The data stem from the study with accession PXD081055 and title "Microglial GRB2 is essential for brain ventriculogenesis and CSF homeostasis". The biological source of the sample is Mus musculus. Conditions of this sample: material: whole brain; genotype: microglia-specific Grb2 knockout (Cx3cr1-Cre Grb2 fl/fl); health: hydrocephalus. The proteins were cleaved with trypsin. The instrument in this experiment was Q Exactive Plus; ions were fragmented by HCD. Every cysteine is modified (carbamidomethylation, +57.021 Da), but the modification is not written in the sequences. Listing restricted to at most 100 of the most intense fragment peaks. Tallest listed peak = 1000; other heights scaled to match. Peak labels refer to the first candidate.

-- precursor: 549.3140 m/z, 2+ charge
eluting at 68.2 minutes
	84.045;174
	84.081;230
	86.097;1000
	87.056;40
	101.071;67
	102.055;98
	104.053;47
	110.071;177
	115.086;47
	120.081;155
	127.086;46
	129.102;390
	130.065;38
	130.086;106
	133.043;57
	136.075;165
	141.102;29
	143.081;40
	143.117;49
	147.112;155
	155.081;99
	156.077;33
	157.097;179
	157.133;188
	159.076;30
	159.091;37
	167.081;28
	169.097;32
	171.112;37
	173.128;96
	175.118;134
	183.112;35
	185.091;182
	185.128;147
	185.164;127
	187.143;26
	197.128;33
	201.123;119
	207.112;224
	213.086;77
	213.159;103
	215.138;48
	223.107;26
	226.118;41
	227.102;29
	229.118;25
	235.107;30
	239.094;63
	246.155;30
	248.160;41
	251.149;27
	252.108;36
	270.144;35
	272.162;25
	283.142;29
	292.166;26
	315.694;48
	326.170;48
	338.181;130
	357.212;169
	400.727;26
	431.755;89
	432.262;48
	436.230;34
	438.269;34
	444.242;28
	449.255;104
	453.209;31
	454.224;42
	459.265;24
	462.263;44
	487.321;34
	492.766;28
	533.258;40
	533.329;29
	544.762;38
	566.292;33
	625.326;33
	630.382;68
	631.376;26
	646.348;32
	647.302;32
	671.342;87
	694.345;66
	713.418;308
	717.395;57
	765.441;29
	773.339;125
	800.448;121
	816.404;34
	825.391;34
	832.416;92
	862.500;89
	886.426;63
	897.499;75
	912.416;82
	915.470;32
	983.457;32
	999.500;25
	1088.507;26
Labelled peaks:
84.045,imm. E-H2O
84.081,imm. K-NH3
86.097,imm. L/I
87.056,imm. N
102.055,imm. E
129.102,y1-H2O
130.086,y1-NH3
147.112,y1
173.128,a2
183.112,b2-H2O
201.123,b2
357.212,y6^2+
400.727,y7^2+
449.255,y8^2+
487.321,y4
492.766,y9^2+
713.418,y6
800.448,y7
897.499,y8
Proposed sequence: ISPSPELNLK
Probability: 99%
Explained intensity: 40%
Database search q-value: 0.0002
Precursor neutral mass: 1096.613 Da
Residues the ladder does not order: P5-E6, L7-L9